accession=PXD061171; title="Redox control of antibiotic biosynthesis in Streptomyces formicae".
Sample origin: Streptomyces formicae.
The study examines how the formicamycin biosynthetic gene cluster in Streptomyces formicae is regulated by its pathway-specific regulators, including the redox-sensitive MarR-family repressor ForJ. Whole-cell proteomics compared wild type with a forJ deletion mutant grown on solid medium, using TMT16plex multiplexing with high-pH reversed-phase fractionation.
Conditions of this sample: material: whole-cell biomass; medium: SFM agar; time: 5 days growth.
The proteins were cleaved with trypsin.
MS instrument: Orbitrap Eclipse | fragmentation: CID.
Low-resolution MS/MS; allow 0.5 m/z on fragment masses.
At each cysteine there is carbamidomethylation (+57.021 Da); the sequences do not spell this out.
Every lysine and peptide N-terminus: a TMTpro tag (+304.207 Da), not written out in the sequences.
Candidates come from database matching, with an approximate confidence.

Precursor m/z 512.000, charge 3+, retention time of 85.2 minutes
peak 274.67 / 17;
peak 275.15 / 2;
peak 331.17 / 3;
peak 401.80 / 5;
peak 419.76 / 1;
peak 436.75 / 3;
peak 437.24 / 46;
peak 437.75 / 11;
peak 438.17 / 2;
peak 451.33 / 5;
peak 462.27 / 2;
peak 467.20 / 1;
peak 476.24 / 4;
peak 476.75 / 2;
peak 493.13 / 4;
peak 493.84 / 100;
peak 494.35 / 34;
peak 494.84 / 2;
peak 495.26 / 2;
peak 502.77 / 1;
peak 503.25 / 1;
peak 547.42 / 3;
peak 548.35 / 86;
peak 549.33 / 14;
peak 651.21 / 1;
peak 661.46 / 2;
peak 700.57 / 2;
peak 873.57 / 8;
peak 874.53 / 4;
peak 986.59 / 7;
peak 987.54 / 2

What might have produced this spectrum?
1. LAELAALPK (prob. 0.98)

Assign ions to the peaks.
y1 (451.33), y2 (548.35), y2^2 (274.67), y3 (661.46), y3^2 (331.17), b5^2 (401.80), b6 (873.57), b6^2 (437.24), b7 (986.59), b7^2 (493.84), y2 13C (549.33), b6 13C (874.53), b7 13C (987.54)

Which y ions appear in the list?
y1, y2 and y3.

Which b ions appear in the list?
b5, b6 and b7.

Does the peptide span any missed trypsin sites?
No missed cleavages.